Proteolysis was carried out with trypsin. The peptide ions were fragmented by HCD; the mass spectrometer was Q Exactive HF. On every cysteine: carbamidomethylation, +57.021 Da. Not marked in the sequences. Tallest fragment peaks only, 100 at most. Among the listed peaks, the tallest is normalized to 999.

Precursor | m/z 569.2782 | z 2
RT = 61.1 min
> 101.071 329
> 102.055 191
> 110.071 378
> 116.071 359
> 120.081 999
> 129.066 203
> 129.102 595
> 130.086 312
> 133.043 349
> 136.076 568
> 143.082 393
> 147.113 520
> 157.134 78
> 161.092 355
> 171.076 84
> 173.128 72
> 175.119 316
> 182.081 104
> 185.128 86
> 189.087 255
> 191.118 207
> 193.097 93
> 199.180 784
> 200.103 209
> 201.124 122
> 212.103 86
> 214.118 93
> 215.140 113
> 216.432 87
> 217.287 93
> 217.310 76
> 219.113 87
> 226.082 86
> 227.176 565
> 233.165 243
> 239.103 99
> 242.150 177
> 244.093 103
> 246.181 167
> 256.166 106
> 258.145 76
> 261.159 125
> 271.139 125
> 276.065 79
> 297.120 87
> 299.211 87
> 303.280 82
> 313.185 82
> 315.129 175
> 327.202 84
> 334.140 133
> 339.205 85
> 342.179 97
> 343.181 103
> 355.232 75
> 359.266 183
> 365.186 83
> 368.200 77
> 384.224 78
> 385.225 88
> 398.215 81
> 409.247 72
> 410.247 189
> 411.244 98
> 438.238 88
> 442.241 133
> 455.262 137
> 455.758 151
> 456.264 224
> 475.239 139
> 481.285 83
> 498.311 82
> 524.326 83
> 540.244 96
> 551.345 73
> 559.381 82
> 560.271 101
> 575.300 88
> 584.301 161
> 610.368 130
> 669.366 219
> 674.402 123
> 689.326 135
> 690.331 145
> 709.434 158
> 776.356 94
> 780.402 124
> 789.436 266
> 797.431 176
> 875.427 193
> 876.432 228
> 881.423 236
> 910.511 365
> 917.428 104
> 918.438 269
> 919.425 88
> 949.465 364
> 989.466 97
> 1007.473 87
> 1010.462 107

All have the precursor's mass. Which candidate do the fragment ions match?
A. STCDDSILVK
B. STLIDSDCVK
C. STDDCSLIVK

Selected: A, STCDDSILVK.

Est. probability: 0.98
Annotated peaks:
- 129.102: y1-H2O
- 130.086: y1-NH3
- 133.043: Imm-C(cam)
- 147.113: y1
- 161.092: a2
- 171.076: b2-H2O
- 189.087: b2
- 246.181: y2
- 359.266: y3
- 475.239: y8^2+
- 559.381: y5
- 560.271: p-H2O^2+
- 674.402: y6
- 789.436: y7
- 949.465: y8